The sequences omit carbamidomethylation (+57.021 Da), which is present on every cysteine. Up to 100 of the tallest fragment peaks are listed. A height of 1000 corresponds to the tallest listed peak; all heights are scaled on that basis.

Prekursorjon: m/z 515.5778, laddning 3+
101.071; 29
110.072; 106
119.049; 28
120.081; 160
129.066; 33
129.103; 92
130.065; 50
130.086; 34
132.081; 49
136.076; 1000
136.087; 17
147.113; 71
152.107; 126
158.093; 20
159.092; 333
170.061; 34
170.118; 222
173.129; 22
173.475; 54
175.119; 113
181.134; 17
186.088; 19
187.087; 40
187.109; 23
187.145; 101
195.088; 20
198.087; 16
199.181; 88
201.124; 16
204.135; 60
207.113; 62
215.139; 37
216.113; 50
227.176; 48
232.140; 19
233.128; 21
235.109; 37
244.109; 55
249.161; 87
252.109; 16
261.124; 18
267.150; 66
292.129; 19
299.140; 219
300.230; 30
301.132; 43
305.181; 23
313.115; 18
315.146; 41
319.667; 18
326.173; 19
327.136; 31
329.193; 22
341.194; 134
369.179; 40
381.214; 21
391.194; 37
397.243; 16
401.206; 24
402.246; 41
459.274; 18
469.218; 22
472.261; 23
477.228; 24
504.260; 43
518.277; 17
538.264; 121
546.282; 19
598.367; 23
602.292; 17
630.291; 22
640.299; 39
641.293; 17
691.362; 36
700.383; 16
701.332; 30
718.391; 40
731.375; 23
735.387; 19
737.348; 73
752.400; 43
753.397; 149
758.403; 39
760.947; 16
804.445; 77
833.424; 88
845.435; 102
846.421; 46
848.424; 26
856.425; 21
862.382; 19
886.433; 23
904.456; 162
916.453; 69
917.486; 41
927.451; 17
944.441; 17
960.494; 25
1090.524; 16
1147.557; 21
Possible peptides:
  YYAGWADK[hydroxyisobutyryl]YHGK (confidence 75%)
Precursor neutral mass: 1543.712 Da
Peak assignments:
- 101.071: int. AG-CO
- 110.072: immonium H
- 129.066: int. AG
- 129.103: y1-H2O
- 130.086: y1-NH3
- 136.076: immonium Y
- 147.113: y1
- 159.092: immonium W
- 187.109: y2-NH3
- 195.088: int. HG
- 204.135: y2
- 207.113: int. YA-CO
- 216.113: int. GW-CO
- 235.109: int. YA
- 244.109: int. GW
- 292.129: int. YAG
- 299.140: a2
- 301.132: int. YH
- 315.146: int. AGW
- 327.136: b2
- 341.194: y3
- 401.206: int. ADK[hydroxyisobutyryl]
- 504.260: y4
- 630.291: int. DK[hydroxyisobutyryl]YH
- 718.391: y5
- 833.424: y6
- 904.456: y7
- 1147.557: y9

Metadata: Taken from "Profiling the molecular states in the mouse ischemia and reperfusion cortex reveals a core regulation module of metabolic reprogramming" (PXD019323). Sample species: Mus musculus. The proteins were cleaved with trypsin. Instrument and fragmentation method: Q Exactive Plus, HCD.